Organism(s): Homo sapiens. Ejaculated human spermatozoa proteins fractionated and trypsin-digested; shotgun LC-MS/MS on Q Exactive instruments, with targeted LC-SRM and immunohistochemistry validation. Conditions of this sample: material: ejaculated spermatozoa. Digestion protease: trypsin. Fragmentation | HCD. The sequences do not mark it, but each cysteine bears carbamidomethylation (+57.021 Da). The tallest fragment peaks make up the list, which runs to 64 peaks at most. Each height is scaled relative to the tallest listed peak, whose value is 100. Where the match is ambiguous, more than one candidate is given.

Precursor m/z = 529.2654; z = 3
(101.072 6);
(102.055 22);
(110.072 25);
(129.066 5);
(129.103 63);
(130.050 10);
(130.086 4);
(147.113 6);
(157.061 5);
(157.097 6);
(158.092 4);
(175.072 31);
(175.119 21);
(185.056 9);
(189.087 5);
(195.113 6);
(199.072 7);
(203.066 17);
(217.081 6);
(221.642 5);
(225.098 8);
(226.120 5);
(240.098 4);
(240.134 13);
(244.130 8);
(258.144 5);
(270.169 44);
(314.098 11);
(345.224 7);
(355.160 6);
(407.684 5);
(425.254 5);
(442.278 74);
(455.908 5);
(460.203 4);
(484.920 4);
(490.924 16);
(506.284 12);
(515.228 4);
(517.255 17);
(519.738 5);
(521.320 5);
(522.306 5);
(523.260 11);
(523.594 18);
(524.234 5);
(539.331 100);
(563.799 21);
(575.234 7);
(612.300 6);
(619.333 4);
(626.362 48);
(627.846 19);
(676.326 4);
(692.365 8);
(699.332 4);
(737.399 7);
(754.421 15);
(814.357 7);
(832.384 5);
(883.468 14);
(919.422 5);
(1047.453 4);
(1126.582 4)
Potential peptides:
#1 DSEKN(deam)KEQSPPGLR, 0.99
Mods: deamidation on N5
Monoisotopic mass: 1584.7744 Da
Intensity explained: 76%
Measured neutral mass: 1584.774 Da
Residues whose order the peaks leave open: G12-L13
Annotated peaks: 539.33 -> y5 | 442.28 -> y4 | 626.36 -> y6 | 270.17 -> y5++ | 175.07 -> a2 | 102.06 -> Imm-E | 175.12 -> y1 | 563.80 -> y10++ | 627.85 -> y11++ | 523.59 -> parent-NH3+++ | 203.07 -> b2 | 490.92 -> y13+++ | 754.42 -> y7 | 883.47 -> y8 | 240.13 -> int. EK-H2O | 506.28 -> y9++ | 314.10 -> b3-H2O | 523.26 -> parent-H2O+++ | 185.06 -> b2-H2O | 244.13 -> int. KN(deam) | 692.37 -> y12++ | 199.07 -> int. SE-H2O | 575.23 -> b5 | 737.40 -> y7-NH3 | 814.36 -> b7-H2O | 345.22 -> y3 | 101.07 -> Imm-Q | 217.08 -> int. SE | 195.11 -> int. PP | 522.31 -> y5-NH3 | 524.23 -> b9++ | 258.14 -> int. EK | 221.64 -> y4++ | 425.25 -> y4-NH3 | 407.68 -> b7-H2O++ | 189.09 -> int. SE-CO | 1126.58 -> y10 | 619.33 -> y11-NH3++ | 158.09 -> y1-NH3 | 1047.45 -> b9 | 515.23 -> b9-H2O++ | 460.20 -> b4